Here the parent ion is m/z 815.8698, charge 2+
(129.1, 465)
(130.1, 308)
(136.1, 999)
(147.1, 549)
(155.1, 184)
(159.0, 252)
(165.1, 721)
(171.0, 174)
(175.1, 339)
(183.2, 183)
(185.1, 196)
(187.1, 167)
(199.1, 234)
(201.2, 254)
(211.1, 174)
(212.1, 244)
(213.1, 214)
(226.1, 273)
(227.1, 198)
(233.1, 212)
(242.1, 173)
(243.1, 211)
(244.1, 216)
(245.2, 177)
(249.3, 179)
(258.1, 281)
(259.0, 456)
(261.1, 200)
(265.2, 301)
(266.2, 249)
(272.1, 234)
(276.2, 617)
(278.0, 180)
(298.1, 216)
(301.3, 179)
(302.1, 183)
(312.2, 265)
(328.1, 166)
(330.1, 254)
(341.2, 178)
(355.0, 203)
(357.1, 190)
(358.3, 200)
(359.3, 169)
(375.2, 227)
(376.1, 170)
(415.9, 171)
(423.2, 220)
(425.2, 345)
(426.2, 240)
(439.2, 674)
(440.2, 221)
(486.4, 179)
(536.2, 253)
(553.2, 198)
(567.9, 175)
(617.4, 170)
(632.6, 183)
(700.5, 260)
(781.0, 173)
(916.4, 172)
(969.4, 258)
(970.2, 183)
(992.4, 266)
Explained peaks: y1 at 147.1 | y2 at 278.0 | y3 at 425.2 | y4 at 553.2 | y5 at 700.5 | y7 at 992.4 | b2 at 276.2 | b3 at 439.2 | y1-H2O at 129.1 | y4-NH3 at 536.2 | b2-H2O at 258.1 | b2-NH3 at 259.0 | immonium Y at 136.1 | b3 iso1 at 440.2
Best hit: M[+15.9949]QYSLEYFQFMK
Posterior probability: 99%
Chemical formula: C76H107N15O21S2
Backbone bonds with an ion: 8 of 11
Source protein: Ubiquitin carboxyl-terminal hydrolase 9X (Usp9x, P70398)
Neutral mass: 1629.725 Da
Order taken from the database: M1-Q2, S4-L5, E6-Y7

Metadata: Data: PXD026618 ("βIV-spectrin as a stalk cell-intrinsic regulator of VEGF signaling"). The sample material stems from Mus musculus. Cell lysates in-gel digested with trypsin or in-solution digested with sequential TiO2/Fe-NTA phosphopeptide enrichment (n=3 per group); nanoLC-ESI-MS/MS positive mode on Orbitrap Fusion Lumos; Mascot/Scaffold search, Progenesis label-free quantification. Recorded for this sample: material: endothelial cells. Instrument = Orbitrap Fusion Lumos. The fragment scans are low resolution (about ±0.5 m/z).